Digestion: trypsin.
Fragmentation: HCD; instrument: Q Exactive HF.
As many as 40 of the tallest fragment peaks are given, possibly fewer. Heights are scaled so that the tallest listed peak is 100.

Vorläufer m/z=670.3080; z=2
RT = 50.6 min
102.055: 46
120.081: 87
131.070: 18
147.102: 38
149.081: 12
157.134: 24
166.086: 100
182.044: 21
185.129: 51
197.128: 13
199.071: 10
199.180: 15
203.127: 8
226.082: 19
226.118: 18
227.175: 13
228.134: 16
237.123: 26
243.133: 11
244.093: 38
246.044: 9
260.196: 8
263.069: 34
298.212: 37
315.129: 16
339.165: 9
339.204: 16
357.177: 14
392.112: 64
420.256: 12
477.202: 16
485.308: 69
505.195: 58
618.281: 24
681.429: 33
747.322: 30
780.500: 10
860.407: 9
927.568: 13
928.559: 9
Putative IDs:
* DM[Oxidation]ELIELNEAF, 99%
Modifications: oxidation on M2
Mass error: +0.1 ppm
Intensity explained: 61%
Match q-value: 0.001
Measured neutral mass: 1338.601 Da
Termini: one end was not made by the enzyme
Order taken from the database: D1-M2, N8-E9
Interpreted peaks:
102.055,imm(E)
120.081,imm(F)
166.086,y1+
199.071,b2-CH4SO+
199.180,int(LI-CO)
226.082,int(NE-H2O)
227.175,int(LI)
228.134,int(LN)
237.123,y2+
243.133,int(EL)
244.093,int(NE)
263.069,b2+
315.129,int(NEA)
339.165,int(ELN-H2O)
357.177,int(ELN)
392.112,b3+
477.202,a4+
505.195,b4+
618.281,b5+
747.322,b6+
860.407,b7+